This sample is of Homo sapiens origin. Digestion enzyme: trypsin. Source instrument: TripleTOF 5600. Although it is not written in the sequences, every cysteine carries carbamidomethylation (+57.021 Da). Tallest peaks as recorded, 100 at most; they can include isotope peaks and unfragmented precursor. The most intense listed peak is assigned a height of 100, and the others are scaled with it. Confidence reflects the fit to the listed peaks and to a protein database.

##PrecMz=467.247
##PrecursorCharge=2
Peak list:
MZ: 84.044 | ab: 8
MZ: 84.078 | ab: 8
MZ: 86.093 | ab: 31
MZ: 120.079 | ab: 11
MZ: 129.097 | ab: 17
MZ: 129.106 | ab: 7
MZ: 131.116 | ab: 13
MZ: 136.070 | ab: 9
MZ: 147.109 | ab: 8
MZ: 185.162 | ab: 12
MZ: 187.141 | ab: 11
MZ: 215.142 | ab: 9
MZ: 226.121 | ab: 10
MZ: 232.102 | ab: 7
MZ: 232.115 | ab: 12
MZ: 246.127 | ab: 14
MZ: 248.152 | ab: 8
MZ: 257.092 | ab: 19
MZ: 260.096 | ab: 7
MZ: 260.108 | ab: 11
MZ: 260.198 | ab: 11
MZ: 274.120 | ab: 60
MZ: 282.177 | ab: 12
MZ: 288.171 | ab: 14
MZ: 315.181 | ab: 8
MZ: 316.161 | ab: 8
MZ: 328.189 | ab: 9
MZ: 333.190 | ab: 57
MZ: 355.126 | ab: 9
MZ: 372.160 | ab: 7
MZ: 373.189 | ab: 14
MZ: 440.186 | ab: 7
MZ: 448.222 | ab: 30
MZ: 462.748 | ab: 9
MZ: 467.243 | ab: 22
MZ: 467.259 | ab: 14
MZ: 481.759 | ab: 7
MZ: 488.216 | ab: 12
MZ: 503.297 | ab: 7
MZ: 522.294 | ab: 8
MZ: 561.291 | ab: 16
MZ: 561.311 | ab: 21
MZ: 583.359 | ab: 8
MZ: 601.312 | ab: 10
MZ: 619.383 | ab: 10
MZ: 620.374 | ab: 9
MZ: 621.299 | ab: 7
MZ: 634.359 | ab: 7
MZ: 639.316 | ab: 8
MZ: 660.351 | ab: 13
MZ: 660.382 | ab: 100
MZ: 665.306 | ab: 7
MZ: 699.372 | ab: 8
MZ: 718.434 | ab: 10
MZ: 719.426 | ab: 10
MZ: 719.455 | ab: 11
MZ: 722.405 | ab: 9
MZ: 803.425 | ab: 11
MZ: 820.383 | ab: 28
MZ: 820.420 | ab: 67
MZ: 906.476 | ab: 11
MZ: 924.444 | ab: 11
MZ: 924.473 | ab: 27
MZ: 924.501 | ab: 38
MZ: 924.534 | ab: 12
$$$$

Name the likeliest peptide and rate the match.
  LCVIDWK (very high)

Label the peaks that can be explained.
333.19 → y2
448.22 → y3
561.31 → y4
660.38 → y5
820.42 → y6
274.12 → b2
373.19 → b3
601.31 → b5
315.18 → y2-H2O
316.16 → y2-NH3
246.13 → a2
328.19 → VID internal

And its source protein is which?
Mitochondrial genome maintenance exonuclease 1 (MGME1, Q9BQP7), residues 247 to 253.